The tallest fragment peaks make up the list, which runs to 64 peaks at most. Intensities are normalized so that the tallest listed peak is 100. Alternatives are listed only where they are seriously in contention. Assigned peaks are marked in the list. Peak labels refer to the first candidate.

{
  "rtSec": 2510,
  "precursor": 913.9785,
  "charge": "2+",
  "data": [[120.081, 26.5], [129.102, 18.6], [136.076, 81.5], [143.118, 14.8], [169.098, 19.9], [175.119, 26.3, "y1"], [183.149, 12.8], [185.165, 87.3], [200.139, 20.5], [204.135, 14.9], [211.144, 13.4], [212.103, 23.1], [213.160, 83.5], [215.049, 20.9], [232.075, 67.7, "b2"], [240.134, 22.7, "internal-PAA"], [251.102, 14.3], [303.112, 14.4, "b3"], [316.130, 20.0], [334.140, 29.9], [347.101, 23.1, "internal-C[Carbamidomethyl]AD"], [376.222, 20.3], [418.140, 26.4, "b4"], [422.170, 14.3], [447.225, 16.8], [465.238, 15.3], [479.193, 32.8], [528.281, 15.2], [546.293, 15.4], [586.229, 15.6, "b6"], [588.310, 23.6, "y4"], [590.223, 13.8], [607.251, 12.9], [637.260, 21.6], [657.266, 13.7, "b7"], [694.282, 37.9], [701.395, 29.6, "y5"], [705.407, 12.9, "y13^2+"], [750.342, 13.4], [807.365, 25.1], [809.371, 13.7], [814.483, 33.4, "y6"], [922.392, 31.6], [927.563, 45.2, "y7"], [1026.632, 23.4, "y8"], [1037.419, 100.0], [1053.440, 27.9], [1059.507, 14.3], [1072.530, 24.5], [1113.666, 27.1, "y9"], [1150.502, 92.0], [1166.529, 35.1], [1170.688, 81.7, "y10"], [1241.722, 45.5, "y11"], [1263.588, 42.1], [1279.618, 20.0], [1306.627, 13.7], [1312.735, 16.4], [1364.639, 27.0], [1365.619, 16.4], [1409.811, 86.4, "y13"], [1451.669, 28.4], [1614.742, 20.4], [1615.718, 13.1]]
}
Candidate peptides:
  AC[Carbamidomethyl]ADPAAGSVILLE[Carbamidomethyl]NLR: 0.70

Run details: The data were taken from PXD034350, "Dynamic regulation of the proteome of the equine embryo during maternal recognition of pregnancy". This one is from Equus caballus. The sample: material: embryo (conceptus). The peptides result from digestion with trypsin. Run on Q Exactive HF, fragmented with HCD.